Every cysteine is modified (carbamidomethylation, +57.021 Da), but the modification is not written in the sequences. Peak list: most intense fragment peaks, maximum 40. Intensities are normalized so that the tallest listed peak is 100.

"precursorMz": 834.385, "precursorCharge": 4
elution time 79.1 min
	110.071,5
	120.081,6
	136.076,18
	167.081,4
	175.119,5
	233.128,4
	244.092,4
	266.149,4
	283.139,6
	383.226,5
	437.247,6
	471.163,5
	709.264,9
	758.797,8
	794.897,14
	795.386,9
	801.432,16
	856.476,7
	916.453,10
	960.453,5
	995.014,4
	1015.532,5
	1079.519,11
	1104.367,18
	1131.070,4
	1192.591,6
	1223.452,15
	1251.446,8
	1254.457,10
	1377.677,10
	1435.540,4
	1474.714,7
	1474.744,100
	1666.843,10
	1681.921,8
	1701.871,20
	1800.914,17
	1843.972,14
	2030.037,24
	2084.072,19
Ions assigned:
imm. H	110.07
imm. F	120.08
imm. Y	136.08
y1+	175.12
a2+	233.13
internal PGQ	283.14
internal PSVV	383.23
y3+	437.25
b12-H2O++	709.26
b13-H2O++	758.80
y13++	794.90
y6+	801.43
y7+	916.45
y8+	1079.52
b9+	1104.37
y9+	1192.59
a10+	1223.45
b10+	1251.45
y11+	1377.68
b12+	1435.54
y12+	1474.74
y14+	1701.87
y15+	1800.91
y18+	2084.07
Potential peptides:
  YPDAMNHCDFPSVVLNPGQLYDHQVVYR (probable)
Mods: only the fixed ones; Elemental formula: C149H216N40O44S2; Theoretical neutral mass: 3333.5336 Da; Intensity explained: 73%; From protein: Aldose 1-epimerase (Galml1, Q8MR63); Observed mass: 3333.511 Da; Order not fixed by the main ion series: Y1-D9, P11-S12, G18-Q19, H23-V25, V26-Y27

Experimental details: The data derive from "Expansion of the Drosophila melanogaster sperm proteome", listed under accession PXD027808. The biological source of the sample is Drosophila melanogaster. Sample details: strain: w1118; material: sperm from seminal vesicles; time: 7 days old; medium: cornmeal medium. Proteolysis: trypsin. The peptides were measured on Q Exactive.